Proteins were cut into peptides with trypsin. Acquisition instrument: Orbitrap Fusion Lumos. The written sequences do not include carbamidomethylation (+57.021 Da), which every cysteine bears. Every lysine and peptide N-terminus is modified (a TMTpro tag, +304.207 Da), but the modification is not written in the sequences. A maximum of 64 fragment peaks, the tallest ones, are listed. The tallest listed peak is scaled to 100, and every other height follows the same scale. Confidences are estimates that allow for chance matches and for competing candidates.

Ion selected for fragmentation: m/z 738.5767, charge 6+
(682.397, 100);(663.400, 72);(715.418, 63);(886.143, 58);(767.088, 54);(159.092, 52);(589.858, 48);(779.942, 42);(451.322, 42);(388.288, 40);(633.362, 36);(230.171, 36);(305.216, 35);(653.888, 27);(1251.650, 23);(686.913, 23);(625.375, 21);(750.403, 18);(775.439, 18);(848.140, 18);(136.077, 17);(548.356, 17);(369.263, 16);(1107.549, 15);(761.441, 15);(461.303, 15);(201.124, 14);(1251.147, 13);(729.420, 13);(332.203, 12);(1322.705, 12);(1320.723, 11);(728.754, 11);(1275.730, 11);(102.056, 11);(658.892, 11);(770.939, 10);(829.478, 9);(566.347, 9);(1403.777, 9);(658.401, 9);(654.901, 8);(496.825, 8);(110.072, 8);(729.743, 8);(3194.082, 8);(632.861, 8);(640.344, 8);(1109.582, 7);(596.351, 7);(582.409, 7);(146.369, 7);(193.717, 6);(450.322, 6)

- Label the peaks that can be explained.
  y1 at 451.322, y2 at 566.347, y3 at 663.400, y3^2 at 332.203, y4^2 at 548.356, y6^2 at 658.401, y7^2 at 686.913, y8^2 at 715.418, y9^2 at 779.942, y10^2 at 829.478, b1^2 at 369.263, b3^2 at 461.303, b4^2 at 496.825, b6^2 at 589.858, b7^2 at 625.375, b8^2 at 653.888, b9^2 at 682.397, b10^2 at 775.439, b13^3 at 728.754, b14^3 at 767.088, b17^3 at 886.143, y9-H2O^2 at 770.939, internal-SDKD at 750.403, immonium E at 102.056, immonium Y at 136.077, immonium W at 159.092, intact tag at 305.216

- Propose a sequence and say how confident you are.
  KPSAGEAGGWSDKDLEDIVEGGGYKPDK
Conf.: very strong, 99%
Other possibilities: none found

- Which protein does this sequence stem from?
  CD99 antigen-like protein 2 (Cd99l2, Q8BIF0), residues 112 to 139.

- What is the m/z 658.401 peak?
  The peak at m/z 658.401 belongs to y6^2, i.e. the last 6 residues (GYKPDK), charge 2+.

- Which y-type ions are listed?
  y1, y2, y3, y4, y6, y7, y8, y9 and y10.

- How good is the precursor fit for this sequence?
  Error +0.7 ppm vs. calculated m/z 738.5762.